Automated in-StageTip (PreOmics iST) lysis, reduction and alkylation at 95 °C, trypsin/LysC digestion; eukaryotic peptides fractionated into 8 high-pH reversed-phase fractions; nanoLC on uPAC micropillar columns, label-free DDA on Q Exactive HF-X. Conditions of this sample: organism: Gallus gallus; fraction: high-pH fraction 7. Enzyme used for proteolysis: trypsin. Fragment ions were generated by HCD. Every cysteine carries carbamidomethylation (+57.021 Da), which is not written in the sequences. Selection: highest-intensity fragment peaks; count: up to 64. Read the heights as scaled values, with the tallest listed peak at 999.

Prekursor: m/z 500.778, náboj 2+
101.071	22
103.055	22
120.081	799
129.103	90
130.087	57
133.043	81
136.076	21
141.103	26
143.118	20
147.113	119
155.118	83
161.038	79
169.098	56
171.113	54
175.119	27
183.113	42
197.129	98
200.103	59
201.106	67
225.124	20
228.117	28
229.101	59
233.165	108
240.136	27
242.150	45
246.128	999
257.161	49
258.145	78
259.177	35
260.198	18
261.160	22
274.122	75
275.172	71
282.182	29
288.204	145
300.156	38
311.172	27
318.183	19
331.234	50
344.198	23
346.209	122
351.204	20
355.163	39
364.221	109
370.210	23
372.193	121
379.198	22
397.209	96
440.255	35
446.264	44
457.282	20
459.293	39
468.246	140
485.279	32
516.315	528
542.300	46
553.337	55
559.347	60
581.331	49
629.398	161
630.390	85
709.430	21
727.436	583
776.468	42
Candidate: CIPALDALK
Estimated probability: 99%
Elemental formula: C44H77N11O13S | Theoretical neutral mass: 999.5423 Da | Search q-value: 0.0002 | Protein match: 60 kDa heat shock protein, mitochondrial (HSPD1, Q5ZL72) | Protein positions: 447-455 | Taxon: Gallus gallus
Peaks accounted for:
101.071	22 "?"
103.055	22 "?"
120.081	799 "?"
129.103	90 "y1-18"
130.087	57 "y1-17"
133.043	81 "a1"
136.076	21 "?"
141.103	26 "?"
143.118	20 "?"
147.113	119 "y1"
155.118	83 "?"
161.038	79 "?"
169.098	56 "?"
171.113	54 "?"
175.119	27 "?"
183.113	42 "?"
197.129	98 "?"
200.103	59 "?"
201.106	67 "?"
225.124	20 "?"
228.117	28 "?"
229.101	59 "?"
233.165	108 "?"
240.136	27 "?"
242.150	45 "?"
246.128	999 "a2"
257.161	49 "?"
258.145	78 "?"
259.177	35 "?"
260.198	18 "y2"
261.160	22 "?"
274.122	75 "b2"
275.172	71 "?"
282.182	29 "IPA internal"
288.204	145 "?"
300.156	38 "ALD internal"
311.172	27 "?"
318.183	19 "?"
331.234	50 "y3"
344.198	23 "?"
346.209	122 "?"
351.204	20 "?"
355.163	39 "?"
364.221	109 "y7^2+"
370.210	23 "?"
372.193	121 "?"
379.198	22 "?"
397.209	96 "PALD internal"
440.255	35 "?"
446.264	44 "y4"
457.282	20 "?"
459.293	39 "?"
468.246	140 "PALDA internal"
485.279	32 "?"
516.315	528 "?"
542.300	46 "?"
553.337	55 "?"
559.347	60 "y5"
581.331	49 "PALDAL internal"
629.398	161 "?"
630.390	85 "y6"
709.430	21 "y7-18"
727.436	583 "y7"
776.468	42 "?"